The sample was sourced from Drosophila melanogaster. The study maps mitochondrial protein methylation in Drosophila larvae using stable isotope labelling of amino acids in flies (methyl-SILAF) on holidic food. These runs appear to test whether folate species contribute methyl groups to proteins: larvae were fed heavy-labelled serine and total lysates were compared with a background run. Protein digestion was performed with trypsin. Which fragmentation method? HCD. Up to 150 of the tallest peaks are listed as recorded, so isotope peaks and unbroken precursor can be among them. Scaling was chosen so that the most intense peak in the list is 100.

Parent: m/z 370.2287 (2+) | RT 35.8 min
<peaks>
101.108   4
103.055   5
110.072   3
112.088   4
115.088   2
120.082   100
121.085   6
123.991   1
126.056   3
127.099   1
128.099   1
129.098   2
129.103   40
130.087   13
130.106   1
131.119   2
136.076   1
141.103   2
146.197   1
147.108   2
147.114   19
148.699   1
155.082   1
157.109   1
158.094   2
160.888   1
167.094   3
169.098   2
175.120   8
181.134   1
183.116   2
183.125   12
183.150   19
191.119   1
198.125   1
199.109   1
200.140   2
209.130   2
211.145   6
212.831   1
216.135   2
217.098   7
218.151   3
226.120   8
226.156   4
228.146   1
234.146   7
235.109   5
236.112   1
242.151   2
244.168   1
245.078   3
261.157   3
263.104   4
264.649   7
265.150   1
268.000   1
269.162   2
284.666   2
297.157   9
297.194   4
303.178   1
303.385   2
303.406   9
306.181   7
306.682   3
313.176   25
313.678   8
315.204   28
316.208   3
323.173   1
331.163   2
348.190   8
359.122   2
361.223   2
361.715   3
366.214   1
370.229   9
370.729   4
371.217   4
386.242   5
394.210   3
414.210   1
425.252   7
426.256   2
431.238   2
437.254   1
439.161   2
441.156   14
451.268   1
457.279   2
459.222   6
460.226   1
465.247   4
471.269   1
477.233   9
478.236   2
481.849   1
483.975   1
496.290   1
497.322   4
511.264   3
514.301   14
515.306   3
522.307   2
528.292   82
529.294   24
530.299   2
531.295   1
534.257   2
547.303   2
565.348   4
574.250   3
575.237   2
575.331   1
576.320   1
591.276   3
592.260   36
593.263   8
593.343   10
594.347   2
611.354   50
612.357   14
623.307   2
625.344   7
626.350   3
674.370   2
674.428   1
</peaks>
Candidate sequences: {"KPGAAPAK": "confident"}
Mods: none
Calculated monoisotopic mass: 738.4388 Da
Precursor mass error: +5.4 ppm
Intensity explained: 35%
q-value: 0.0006
Protein match: Dihydrolipoyllysine-residue succinyltransferase component of 2-oxoglutarate dehydrogenase complex, mitochondrial (Dlst, Q9VGQ1)
Residues: 150-157
Protein's organism: Drosophila melanogaster
Neutral mass: 738.443 Da
Specificity: one end was not made by the enzyme
Order not fixed by the main ion series: none
Fragment matches: 101.108 a1 | 129.103 y1-H2O | 130.087 y1-NH3 | 130.106 y1-H2O isotope | 147.114 y1 | 169.098 b4-NH3 2+ | 200.140 y2-H2O | 209.130 b2-NH3 | 218.151 y2 | 226.120 internal PGA | 226.156 b2 | 297.157 internal PGAA | 297.194 y3-H2O | 306.181 y7 2+ | 306.682 y7 2+ isotope | 315.204 y3 | 316.208 y3 isotope | 361.223 p-H2O 2+ | 361.715 p-NH3 2+ | 370.229 p 2+ | 370.729 p 2+ isotope | 386.242 y4 | 394.210 internal PGAAP | 425.252 b5 | 426.256 b5 isotope | 457.279 y5 | 465.247 internal PGAAPA | 514.301 y6 | 515.306 y6 isotope | 522.307 b6 | 565.348 a7 | 575.331 b7-H2O | 576.320 b7-NH3 | 593.343 b7 | 594.347 b7 isotope | 611.354 y7 | 612.357 y7 isotope